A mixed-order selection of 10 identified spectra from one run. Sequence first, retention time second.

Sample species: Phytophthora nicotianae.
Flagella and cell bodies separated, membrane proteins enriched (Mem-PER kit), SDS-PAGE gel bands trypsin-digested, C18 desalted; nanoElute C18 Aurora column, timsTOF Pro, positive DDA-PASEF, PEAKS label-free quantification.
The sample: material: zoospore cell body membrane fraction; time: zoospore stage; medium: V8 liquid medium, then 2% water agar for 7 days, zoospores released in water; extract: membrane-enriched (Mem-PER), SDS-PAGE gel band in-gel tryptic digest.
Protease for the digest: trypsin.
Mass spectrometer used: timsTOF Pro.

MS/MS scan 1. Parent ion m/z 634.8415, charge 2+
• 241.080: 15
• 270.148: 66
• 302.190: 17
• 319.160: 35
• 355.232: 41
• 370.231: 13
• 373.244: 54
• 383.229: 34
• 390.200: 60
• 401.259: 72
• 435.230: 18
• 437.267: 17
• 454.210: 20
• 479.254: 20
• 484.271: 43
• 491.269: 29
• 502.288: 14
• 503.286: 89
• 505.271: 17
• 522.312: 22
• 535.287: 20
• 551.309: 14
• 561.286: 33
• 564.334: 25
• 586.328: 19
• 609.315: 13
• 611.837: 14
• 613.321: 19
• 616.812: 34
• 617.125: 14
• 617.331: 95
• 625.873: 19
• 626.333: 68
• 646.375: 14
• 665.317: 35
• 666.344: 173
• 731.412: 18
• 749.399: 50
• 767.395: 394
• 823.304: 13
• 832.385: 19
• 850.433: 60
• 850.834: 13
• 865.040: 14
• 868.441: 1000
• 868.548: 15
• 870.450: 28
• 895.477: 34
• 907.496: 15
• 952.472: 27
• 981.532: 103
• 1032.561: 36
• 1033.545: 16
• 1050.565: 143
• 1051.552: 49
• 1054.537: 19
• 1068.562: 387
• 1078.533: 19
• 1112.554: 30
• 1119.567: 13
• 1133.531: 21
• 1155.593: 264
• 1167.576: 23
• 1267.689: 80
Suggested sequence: LSSITTYLADGK (99%)
Labelled peaks:
  270.148 b3-18
  319.160 y3
  383.229 b4-18
  390.200 y4
  479.254 internal ITTY
  484.271 b5-18
  491.269 y9^2
  502.288 b5
  503.286 y5
  626.333 precursor-17^2
  666.344 y6
  767.395 y7
  850.433 y8-18
  868.441 y8
  981.532 y9
  1050.565 y10-18
  1068.562 y10
  1155.593 y11
Retention time: 27.2 min

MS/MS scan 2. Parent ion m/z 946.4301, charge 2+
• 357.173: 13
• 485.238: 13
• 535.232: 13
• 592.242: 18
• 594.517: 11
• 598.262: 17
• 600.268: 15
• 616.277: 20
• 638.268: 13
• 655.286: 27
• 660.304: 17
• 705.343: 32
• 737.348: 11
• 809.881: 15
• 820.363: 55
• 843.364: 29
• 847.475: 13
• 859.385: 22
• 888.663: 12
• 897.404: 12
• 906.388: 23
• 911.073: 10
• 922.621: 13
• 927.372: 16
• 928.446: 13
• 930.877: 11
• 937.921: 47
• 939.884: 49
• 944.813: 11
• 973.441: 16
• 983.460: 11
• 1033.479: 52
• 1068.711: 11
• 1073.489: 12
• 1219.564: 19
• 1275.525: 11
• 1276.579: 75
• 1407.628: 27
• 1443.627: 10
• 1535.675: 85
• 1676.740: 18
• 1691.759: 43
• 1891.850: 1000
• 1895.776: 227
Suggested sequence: EAGVQMGWNVDLGEC[+57.0215]AR (99%)
Labelled peaks:
  357.173 b4
  485.238 b5
  535.232 y4
  592.242 y5
  598.262 b6-18
  616.277 b6
  655.286 b7-18
  705.343 y6
  820.363 y7
  859.385 b8
  937.921 precursor-17^2
  1033.479 y9
  1219.564 y10
  1276.579 y11
  1407.628 y12
  1535.675 y13
  1691.759 y15
  1891.850 precursor
Retention time: 31.7 min

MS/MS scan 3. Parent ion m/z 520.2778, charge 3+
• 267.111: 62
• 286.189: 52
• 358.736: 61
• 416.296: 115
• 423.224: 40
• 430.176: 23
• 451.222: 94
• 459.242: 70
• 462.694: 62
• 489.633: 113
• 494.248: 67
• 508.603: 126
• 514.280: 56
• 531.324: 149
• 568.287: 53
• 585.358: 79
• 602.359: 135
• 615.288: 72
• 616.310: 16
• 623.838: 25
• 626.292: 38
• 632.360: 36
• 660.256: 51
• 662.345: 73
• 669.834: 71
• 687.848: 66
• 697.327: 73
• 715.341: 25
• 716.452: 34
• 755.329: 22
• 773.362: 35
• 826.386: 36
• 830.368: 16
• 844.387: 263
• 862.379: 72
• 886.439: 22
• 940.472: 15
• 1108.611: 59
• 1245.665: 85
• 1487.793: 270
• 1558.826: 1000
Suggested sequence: ALEHYTELADLKR (99%)
Labelled peaks:
  286.189 y2-17
  416.296 y3
  451.222 b4
  514.280 precursor-18^3
  531.324 y4
  602.359 y5
  687.848 y11^2
  697.327 b6-18
  715.341 b6
  826.386 b7-18
  844.387 b7
  1108.611 y9
  1245.665 y10
  1487.793 y12
  1558.826 precursor
Retention time: 18.9 min

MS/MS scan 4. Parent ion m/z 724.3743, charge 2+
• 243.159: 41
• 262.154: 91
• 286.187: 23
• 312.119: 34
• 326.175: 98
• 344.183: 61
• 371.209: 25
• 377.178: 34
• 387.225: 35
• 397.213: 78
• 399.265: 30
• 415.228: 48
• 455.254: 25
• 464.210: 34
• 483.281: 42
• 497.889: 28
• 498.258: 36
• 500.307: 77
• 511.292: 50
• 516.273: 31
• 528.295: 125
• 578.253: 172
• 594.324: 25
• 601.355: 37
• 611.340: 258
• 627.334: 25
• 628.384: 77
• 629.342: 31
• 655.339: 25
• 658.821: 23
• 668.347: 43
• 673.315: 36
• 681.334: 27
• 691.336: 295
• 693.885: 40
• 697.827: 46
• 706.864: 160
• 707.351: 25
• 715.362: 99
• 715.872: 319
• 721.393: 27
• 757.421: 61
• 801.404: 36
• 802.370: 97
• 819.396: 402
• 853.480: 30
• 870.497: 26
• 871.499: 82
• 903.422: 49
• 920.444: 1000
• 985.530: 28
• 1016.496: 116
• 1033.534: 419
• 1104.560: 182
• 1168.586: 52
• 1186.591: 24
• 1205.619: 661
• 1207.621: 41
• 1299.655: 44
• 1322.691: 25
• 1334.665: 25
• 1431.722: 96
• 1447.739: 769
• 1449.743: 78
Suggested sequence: IETALTQLNSDSR (99%)
Labelled peaks:
  262.154 y2
  326.175 b3-18
  344.183 b3
  377.178 y3
  387.225 internal TALT
  397.213 b4-18
  464.210 y4
  500.307 a5
  528.295 b5
  578.253 y5
  601.355 a6
  611.340 b6-18
  629.342 b6
  658.821 y12-18^2
  673.315 y6-18
  691.336 y6
  715.362 precursor-18^2
  715.872 precursor-17^2
  757.421 b7
  802.370 y7-17
  819.396 y7
  853.480 b8-17
  870.497 b8
  903.422 y8-17
  920.444 y8
  1016.496 y9-17
  1033.534 y9
  1104.560 y10
  1168.586 b11-18
  1186.591 b11
  1205.619 y11
  1334.665 y12
  1447.739 precursor
Retention time: 21.9 min

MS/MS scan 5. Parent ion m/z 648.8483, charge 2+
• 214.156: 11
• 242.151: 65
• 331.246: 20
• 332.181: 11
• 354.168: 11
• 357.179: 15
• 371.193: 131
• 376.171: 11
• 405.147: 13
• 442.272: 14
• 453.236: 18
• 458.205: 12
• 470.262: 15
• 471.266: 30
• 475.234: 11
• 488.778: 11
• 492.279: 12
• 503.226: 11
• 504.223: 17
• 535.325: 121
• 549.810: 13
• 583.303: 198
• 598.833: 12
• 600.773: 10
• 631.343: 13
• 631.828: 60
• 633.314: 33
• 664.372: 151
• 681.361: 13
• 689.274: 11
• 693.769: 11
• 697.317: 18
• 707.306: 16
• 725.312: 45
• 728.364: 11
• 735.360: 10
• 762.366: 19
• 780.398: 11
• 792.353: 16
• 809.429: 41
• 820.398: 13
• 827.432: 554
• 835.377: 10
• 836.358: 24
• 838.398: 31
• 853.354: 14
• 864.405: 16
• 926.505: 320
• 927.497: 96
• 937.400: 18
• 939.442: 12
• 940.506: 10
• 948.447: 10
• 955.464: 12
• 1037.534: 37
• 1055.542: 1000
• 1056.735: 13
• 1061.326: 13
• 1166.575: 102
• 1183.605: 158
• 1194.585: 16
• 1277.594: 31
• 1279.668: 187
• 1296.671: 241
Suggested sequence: LQEVYEGFIAK (99%)
Labelled peaks:
  214.156 a2
  242.151 b2
  354.168 b3-17
  357.179 internal QEV
  371.193 b3
  453.236 b4-17
  470.262 b4
  535.325 y5
  583.303 y10-18^2
  664.372 y6
  762.366 b6
  809.429 y7-18
  827.432 y7
  926.505 y8
  948.447 b8-18
  1037.534 y9-18
  1055.542 y9
  1166.575 y10-17
  1183.605 y10
Retention time: 28.2 min

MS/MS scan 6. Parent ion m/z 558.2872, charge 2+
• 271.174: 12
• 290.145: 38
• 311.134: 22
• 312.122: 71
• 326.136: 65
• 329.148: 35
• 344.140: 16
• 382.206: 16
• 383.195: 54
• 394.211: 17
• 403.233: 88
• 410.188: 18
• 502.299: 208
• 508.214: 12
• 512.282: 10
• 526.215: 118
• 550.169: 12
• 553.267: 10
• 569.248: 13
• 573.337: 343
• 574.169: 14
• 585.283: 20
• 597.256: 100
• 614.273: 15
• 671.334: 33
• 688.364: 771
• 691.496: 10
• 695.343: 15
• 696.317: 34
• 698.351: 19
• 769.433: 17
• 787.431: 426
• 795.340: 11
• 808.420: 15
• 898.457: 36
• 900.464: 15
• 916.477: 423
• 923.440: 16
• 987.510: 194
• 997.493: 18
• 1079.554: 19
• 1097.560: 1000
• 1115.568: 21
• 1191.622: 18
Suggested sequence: QAEVDAVLDR (99%)
Labelled peaks:
  290.145 y2
  311.134 b3-18
  312.122 b3-17
  329.148 b3
  403.233 y3
  502.299 y4
  526.215 b5-17
  573.337 y5
  597.256 b6-17
  614.273 b6
  671.334 y6-17
  688.364 y6
  695.343 b7-18
  696.317 b7-17
  769.433 y7-18
  787.431 y7
  808.420 b8-18
  898.457 y8-18
  916.477 y8
  923.440 b9-18
  987.510 y9
  1115.568 precursor
Retention time: 19.5 min

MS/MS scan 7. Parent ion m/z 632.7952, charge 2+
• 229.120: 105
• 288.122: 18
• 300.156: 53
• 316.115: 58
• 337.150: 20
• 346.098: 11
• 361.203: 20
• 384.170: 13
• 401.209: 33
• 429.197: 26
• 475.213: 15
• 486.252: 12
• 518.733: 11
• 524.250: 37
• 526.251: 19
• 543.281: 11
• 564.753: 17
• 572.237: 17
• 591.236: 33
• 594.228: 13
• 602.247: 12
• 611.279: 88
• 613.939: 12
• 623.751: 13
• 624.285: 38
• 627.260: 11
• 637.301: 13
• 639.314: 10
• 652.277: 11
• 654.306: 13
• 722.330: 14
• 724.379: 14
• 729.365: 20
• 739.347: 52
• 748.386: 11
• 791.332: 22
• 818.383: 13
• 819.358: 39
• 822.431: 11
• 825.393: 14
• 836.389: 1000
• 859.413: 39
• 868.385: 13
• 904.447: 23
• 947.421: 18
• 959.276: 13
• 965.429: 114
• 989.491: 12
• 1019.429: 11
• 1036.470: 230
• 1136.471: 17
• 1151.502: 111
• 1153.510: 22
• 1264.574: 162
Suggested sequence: IDAEPQSYDAR (99%)
Labelled peaks:
  229.120 b2
  300.156 b3
  316.115 internal DAE
  429.197 b4
  518.733 y9^2
  524.250 y4
  526.251 b5
  611.279 y5
  624.285 precursor-17^2
  654.306 b6
  739.347 y6
  818.383 y7-18
  819.358 y7-17
  836.389 y7
  947.421 y8-18
  965.429 y8
  1019.429 b9
  1036.470 y9
  1151.502 y10
  1264.574 precursor
Retention time: 12.4 min

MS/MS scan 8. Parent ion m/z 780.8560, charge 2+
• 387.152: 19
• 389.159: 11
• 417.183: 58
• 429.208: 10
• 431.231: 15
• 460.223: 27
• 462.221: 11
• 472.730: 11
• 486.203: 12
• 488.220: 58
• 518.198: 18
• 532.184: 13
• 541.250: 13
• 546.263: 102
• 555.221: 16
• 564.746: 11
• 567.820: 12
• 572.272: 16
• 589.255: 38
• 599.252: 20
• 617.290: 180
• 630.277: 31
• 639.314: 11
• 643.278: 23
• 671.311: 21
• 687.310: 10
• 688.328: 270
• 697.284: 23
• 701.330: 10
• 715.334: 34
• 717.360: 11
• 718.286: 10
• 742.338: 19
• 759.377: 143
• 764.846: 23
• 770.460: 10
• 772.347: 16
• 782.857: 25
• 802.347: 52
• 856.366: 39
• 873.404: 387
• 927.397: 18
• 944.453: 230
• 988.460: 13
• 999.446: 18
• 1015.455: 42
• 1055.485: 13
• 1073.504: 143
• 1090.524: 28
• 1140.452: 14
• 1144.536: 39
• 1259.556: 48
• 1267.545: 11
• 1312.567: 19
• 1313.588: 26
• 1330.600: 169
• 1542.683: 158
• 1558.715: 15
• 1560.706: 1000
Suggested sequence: MVADAEANAAADQQR (99%)
Labelled peaks:
  387.152 internal ADAE
  417.183 b4
  431.231 y3
  460.223 a5
  472.730 y9^2
  488.220 b5
  546.263 y4
  599.252 b6-18
  617.290 y5
  630.277 y12^2
  671.311 y6-17
  688.328 y6
  715.334 y14^2
  742.338 y7-17
  759.377 y7
  772.347 precursor-17^2
  802.347 b8
  856.366 b9-17
  873.404 y8
  927.397 b10-17
  944.453 y9
  1015.455 b11
  1055.485 y10-18
  1073.504 y10
  1144.536 y11
  1259.556 y12
  1312.567 y13-18
  1313.588 y13-17
  1330.600 y13
  1560.706 precursor
Retention time: 11.6 min

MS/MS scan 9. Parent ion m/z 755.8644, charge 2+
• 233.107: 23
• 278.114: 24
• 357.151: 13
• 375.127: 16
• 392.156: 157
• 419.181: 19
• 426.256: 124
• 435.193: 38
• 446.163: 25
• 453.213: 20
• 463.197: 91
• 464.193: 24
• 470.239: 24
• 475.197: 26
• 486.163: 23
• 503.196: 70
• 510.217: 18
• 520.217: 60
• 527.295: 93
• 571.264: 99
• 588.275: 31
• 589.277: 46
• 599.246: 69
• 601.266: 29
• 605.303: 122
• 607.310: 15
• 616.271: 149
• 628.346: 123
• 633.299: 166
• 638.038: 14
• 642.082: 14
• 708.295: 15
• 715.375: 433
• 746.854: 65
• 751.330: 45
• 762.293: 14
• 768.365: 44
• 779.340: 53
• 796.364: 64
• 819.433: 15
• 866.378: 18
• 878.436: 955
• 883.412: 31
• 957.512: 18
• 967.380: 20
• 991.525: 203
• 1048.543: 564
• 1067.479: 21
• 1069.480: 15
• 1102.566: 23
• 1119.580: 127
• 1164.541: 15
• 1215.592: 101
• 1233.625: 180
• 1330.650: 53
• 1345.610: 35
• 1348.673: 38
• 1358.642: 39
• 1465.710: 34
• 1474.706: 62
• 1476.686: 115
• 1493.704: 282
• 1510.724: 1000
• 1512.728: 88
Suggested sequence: YNNAGIYSTTPGPR (99%)
Labelled peaks:
  278.114 b2
  357.151 internal NNAG
  375.127 b3-17
  392.156 b3
  446.163 b4-17
  463.197 b4
  503.196 b5-17
  520.217 b5
  527.295 y5
  605.303 a6
  616.271 b6-17
  628.346 y6
  633.299 b6
  715.375 y7
  768.365 a7
  779.340 b7-17
  796.364 b7
  866.378 b8-17
  878.436 y8
  991.525 y9
  1048.543 y10
  1067.479 b10-18
  1102.566 y11-17
  1119.580 y11
  1164.541 b11-18
  1233.625 y12
  1330.650 y13-17
  1510.724 precursor
Retention time: 15.5 min

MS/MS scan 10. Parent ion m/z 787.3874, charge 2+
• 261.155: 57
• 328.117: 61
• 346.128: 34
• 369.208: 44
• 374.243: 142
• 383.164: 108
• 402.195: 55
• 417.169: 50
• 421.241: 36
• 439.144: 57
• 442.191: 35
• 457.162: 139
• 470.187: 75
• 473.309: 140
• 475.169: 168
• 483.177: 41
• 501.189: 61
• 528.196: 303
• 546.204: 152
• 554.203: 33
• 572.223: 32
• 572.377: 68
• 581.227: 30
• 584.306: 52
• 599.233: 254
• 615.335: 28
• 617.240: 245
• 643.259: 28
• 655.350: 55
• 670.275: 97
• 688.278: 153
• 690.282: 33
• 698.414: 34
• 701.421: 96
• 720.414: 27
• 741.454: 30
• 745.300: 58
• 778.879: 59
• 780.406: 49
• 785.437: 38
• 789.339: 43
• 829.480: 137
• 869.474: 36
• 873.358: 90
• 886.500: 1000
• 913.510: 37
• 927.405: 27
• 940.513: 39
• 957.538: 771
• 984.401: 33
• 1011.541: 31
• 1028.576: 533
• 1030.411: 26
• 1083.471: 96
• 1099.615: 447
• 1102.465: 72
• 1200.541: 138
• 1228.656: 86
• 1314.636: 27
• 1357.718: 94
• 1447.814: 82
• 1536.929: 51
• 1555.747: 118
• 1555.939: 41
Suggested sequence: ESEEAAAGQEVVINK (99%)
Labelled peaks:
  261.155 y2
  328.117 b3-18
  346.128 b3
  374.243 y3
  457.162 b4-18
  473.309 y4
  475.169 b4
  528.196 b5-18
  546.204 b5
  572.377 y5
  599.233 b6-18
  617.240 b6
  670.275 b7-18
  688.278 b7
  701.421 y6
  745.300 b8
  778.879 precursor-17^2
  829.480 y7
  869.474 y8-17
  873.358 b9
  886.500 y8
  940.513 y9-17
  957.538 y9
  984.401 b10-18
  1011.541 y10-17
  1028.576 y10
  1083.471 b11-18
  1099.615 y11
  1200.541 b12
  1228.656 y12
Retention time: 15.6 min